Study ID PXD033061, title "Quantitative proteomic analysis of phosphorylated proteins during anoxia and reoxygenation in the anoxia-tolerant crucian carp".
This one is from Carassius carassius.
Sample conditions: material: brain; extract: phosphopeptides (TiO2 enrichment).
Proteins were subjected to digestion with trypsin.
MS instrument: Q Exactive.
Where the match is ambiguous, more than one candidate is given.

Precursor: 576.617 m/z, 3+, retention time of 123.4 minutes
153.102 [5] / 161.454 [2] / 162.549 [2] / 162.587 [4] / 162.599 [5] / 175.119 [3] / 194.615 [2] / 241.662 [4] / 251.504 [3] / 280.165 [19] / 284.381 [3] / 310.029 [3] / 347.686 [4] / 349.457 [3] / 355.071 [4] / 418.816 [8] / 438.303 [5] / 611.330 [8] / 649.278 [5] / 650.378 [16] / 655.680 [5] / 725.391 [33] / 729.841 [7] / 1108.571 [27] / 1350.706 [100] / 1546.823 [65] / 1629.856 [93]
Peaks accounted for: {"175.119": "y1 +R", "347.686": "y5++", "1108.571": "y9", "611.330": "y10++ +I", "1350.706": "y11 +E", "725.391": "y12++ +V", "1546.823": "y13 +P", "280.165": "b3-H3PO4"}
Proposed peptide: T[+79.9663]PVEITALEESFRR
Est. probability: 99%
PTMs: phosphorylation on T1 | Calculated mass: 1726.8291 Da | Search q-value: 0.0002 | Measured neutral mass: 1726.829 Da | Order not fixed by the main ion series: T6-E9, E10-R13